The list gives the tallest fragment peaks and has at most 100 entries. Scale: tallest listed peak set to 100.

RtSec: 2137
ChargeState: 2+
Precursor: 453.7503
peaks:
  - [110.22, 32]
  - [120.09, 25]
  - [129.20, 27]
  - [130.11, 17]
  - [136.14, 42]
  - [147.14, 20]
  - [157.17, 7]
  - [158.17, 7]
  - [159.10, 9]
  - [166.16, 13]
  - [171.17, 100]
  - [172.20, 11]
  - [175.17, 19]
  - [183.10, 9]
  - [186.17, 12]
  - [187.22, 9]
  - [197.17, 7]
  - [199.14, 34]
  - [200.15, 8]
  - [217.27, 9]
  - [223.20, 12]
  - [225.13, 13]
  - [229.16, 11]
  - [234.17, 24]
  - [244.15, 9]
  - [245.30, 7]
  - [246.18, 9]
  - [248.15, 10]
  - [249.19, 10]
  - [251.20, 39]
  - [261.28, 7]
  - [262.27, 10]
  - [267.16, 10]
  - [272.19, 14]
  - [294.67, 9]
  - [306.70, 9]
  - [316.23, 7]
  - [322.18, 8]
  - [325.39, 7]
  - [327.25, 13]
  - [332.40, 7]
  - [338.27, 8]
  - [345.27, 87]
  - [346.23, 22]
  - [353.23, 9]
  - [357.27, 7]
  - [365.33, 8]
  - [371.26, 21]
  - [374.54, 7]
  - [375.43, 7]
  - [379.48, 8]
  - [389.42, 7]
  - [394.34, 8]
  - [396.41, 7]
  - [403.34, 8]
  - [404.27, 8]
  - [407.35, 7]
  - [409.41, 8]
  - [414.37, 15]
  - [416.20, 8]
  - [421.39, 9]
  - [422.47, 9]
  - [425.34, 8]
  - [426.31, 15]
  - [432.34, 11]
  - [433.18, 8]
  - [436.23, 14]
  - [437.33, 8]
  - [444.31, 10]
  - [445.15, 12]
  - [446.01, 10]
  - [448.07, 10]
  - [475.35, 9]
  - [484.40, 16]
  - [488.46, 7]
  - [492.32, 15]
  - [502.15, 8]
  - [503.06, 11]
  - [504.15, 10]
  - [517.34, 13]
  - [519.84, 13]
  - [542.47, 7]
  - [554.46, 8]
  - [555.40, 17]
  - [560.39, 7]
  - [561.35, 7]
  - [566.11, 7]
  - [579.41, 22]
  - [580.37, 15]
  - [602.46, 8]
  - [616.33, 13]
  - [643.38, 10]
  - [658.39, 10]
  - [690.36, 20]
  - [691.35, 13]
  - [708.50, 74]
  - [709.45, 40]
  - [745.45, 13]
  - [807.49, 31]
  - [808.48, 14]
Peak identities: 171.17 a2, 345.27 y3, 708.50 y6, 709.45 y6 iso1, 199.14 b2, 807.49 y7, 129.20 y1-H2O, 120.09 immonium F, 579.41 y5, 690.36 y6-H2O, 147.14 y1, 492.32 y4, 808.48 y7 iso1, 327.25 y3-H2O, 248.15 y2, 475.35 y4-NH3, 561.35 y5-H2O
Top hit: VVESFPTK, probability 0.99
Intensity explained: 37%
Backbone bonds with an ion: 7 of 7
Measured neutral mass: 905.486 Da
Residues whose order the peaks leave open: none

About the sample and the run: Proteolysis was carried out with trypsin. Run on Orbitrap Fusion, fragmented with HCD. MS2 resolution: low (0.5 m/z tolerance).